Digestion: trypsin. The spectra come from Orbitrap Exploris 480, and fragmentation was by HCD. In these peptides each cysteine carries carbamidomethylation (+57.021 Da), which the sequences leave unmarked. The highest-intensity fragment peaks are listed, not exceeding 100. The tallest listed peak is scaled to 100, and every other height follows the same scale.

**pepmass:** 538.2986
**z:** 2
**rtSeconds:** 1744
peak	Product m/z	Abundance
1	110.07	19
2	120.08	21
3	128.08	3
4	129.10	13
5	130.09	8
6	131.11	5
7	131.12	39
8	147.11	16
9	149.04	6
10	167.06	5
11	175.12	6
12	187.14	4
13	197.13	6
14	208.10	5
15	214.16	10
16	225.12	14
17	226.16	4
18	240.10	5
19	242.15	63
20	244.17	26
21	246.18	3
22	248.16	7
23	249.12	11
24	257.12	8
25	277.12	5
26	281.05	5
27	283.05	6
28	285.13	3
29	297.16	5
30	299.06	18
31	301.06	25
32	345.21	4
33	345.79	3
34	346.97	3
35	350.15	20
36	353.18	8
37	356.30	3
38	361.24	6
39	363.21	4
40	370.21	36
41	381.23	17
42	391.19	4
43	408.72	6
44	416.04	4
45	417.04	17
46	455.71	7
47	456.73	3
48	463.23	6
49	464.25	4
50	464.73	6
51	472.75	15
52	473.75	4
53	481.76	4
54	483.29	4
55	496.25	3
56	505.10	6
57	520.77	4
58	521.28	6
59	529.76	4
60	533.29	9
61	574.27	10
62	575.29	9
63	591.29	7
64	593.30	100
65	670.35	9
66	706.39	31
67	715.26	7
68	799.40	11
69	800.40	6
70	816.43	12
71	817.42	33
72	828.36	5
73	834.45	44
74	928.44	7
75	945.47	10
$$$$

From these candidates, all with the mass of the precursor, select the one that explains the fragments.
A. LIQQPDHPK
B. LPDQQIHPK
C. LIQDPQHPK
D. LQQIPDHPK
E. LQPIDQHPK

Choice D, LQQIPDHPK.

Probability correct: 0.99
Peak assignments: 147.11 [y1+ +K]; 244.17 [y2+ +P]; 381.23 [y3+ +H]; 496.25 [y4+ +D]; 593.30 [y5+ +P]; 297.16 [y5++]; 706.39 [y6+ +I]; 834.45 [y7+ +Q]; 481.76 [y8++ +Q]; 242.15 [b2+ +LQ]; 370.21 [b3+ +Q]; 483.29 [b4+ +I]; 129.10 [y1-H2O+]; 130.09 [y1-NH3+]; 226.16 [y2-H2O+]; 363.21 [y3-H2O+]; 575.29 [y5-H2O+]; 816.43 [y7-H2O+]; 817.42 [y7-NH3+]; 408.72 [y7-H2O++]; 945.47 [y8-NH3+]; 472.75 [y8-H2O++]; 225.12 [b2-NH3+]; 353.18 [b3-NH3+]; 456.73 [b8-NH3++]; 214.16 [a2+]; 257.12 [internal-QQ]; 350.15 [internal-PDH]; 463.23 [internal-IPDH]; 110.07 [imm(H)]